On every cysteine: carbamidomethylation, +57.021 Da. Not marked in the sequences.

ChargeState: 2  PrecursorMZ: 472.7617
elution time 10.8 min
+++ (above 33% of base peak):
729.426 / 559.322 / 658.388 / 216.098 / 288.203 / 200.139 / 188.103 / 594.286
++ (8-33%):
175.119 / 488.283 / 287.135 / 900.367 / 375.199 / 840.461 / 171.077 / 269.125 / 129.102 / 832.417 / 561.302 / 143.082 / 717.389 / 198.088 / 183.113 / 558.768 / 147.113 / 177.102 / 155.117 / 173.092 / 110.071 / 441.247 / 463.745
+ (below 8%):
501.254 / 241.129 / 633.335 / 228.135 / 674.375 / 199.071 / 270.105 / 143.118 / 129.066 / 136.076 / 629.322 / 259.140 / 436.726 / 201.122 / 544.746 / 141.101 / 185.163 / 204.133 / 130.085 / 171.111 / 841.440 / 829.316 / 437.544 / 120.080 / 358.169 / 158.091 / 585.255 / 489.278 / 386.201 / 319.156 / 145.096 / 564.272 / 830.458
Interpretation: NTAVAIAER
How sure: 99%
Monoisotopic mass: 943.5087 Da | Mass error: +0.2 ppm | Bonds covered: 6 of 8 | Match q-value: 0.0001 | Neutral mass: 943.509 Da
Assigned peaks:
- y1+, 175.119
- y3+, 375.199
- y4+, 488.283
- y5+, 559.322
- y6+, 658.388
- y7+, 729.426
- b2+, 216.098
- b3+, 287.135
- b4+, 386.201
- y1-NH3+, 158.091
- y3-NH3+, 358.169
- b2-H2O+, 198.088
- b2-NH3+, 199.071
- b3-H2O+, 269.125
- b3-NH3+, 270.105
- a2+, 188.103
- a3+, 259.140
- int AV-CO, 143.118
- int TA-CO, 145.096
- int AV, 171.111
- int TA, 173.092

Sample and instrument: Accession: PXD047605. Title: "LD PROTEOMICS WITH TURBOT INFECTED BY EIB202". Origin (species): Scophthalmus maximus. Experimental condition: material: liver lipid droplets; time: 48 hours post-injection; treatment: PBS injection (control). Digestion: trypsin. MS2 spectra: HCD, acquired on Q Exactive HF.